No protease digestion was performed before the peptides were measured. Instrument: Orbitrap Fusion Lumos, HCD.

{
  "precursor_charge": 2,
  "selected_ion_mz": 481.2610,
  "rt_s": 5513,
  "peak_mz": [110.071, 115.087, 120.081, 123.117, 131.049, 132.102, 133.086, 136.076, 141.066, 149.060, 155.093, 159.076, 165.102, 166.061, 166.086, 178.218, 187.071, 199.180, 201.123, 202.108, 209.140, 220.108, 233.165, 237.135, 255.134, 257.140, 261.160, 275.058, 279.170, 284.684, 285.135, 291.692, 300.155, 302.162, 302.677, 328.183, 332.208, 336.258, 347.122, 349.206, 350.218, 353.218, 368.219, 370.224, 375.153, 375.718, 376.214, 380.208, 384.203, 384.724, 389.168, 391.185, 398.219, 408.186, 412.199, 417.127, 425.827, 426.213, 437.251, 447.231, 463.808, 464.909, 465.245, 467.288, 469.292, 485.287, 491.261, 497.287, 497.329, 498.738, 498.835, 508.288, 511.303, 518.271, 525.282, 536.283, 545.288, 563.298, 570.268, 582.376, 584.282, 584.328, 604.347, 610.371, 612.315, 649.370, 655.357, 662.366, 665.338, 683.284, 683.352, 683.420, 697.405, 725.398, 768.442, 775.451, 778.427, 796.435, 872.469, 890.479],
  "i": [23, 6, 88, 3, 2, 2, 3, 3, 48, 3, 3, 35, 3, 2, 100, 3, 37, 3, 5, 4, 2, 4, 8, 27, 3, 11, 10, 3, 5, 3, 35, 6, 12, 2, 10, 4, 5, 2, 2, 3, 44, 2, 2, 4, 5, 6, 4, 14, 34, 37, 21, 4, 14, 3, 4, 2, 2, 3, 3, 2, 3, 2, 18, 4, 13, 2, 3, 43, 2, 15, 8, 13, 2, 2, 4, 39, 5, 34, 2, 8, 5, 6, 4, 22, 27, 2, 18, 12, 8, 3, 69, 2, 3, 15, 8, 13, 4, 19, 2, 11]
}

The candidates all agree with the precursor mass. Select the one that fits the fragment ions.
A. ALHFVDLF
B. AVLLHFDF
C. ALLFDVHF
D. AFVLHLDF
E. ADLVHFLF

Answer E: ADLVHFLF.

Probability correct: 99%
Explained peaks:
166.09 → y1
279.17 → y2
563.30 → y4
662.37 → y5
775.45 → y6
890.48 → y7
187.07 → b2
300.16 → b3
536.28 → b5
683.35 → b6
796.44 → b7
261.16 → y2-H2O
545.29 → y4-H2O
872.47 → y7-H2O
518.27 → b5-H2O
665.34 → b6-H2O
778.43 → b7-H2O
159.08 → a2
508.29 → a5
655.36 → a6
768.44 → a7
209.14 → internal VH-CO
237.14 → internal VH
257.14 → internal HF-CO
285.14 → internal HF
350.22 → internal LVH
384.20 → internal VHF
398.22 → internal HFL
465.25 → internal DLVH
497.29 → internal LVHF
110.07 → imm(H)
120.08 → imm(F)